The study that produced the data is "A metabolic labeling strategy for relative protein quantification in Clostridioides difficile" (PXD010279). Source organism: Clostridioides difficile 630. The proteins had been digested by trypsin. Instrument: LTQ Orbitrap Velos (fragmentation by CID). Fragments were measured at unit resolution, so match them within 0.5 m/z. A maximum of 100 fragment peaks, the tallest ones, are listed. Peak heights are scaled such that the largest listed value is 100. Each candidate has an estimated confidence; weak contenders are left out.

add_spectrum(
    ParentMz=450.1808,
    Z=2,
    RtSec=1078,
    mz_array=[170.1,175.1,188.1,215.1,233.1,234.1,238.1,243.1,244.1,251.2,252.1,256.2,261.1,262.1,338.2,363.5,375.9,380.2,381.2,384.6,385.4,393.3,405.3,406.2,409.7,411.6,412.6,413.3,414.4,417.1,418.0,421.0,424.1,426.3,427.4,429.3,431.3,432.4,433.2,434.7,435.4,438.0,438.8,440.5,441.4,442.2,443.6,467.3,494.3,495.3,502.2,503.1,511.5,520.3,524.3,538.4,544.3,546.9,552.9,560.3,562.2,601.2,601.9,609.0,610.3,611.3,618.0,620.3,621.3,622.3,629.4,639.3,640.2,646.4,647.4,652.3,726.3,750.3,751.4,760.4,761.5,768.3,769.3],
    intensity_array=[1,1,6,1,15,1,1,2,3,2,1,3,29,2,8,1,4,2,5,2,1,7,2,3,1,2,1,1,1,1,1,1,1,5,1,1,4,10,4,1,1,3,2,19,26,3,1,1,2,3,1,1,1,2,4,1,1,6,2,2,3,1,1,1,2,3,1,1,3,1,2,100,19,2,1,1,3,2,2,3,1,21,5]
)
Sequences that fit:
1. MEN(deam)GEYR (confident, 99%)
Modifications: deamidation on N3 | Formula: C36H54N10O15S | Precursor error: -2.3 ppm | Protein: Low specificity L-threonine aldolase (ltaE, Q182T0) | Measured neutral mass: 898.347 Da
Fragment assignments:
m/z 639.3: y5
m/z 261.1: b2
m/z 441.4: p-18^2+
m/z 768.3: y6
m/z 640.2: y5 isotope
m/z 233.1: a2
m/z 338.2: y2
m/z 769.3: y6 isotope
m/z 524.3: y4
m/z 562.2: b5
m/z 621.3: y5-18
m/z 750.3: y6-18